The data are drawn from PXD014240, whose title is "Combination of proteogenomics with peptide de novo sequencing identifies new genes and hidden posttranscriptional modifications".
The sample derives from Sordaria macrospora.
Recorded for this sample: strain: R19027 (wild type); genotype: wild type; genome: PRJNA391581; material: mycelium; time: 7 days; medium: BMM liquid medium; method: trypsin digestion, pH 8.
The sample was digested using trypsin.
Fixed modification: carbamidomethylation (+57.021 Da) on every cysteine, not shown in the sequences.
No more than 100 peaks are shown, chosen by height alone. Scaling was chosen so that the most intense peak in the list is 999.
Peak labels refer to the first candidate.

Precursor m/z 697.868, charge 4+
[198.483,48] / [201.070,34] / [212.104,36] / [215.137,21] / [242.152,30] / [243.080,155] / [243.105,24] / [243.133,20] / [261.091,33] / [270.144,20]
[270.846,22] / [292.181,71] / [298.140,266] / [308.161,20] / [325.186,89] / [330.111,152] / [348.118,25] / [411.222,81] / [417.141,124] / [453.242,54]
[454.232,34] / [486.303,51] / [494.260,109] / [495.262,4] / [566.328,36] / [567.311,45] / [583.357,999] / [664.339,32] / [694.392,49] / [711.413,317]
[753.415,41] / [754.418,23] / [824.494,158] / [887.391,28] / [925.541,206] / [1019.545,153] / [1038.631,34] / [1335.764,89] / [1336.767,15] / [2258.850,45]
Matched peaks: y4 at 486.303; y5 at 583.357; y5^2 at 292.181; y6 at 711.413; y7 at 824.494; y8 at 925.541; y9 at 1038.631; y12 at 1335.764; b2 at 261.091; b3 at 348.118; b8 at 887.391; y5-NH3 at 566.328; y6-NH3 at 694.392; b2-H2O at 243.080; b3-H2O at 330.111; b4-H2O at 417.141; int PN at 212.104; int IT at 215.137; int LE at 243.133; int PAE at 298.140; int PLN at 325.186; int ELPA at 411.222; int PLNQ at 453.242; int PNLE at 454.232; int PNLEL at 567.311; int PLNQPN at 664.339; y12 M+1 at 1336.767
Sequences that fit:
1) [Acetyl]-SMSSPLNQPNLELPAEITLQPPLTR | fairly confident, 90%
Modified residues: acetylation on the N-terminus
Molecular formula: C122H202N32O40S
Theoretical neutral mass: 2787.4477 Da
Matched intensity: 85%
Backbone bonds with an ion: 10 of 24
Protein: Carboxymethylenebutenolidase (SMACR_07279, A0A8S8ZN25)
Location: 2-26
Precursor neutral mass: 2787.443 Da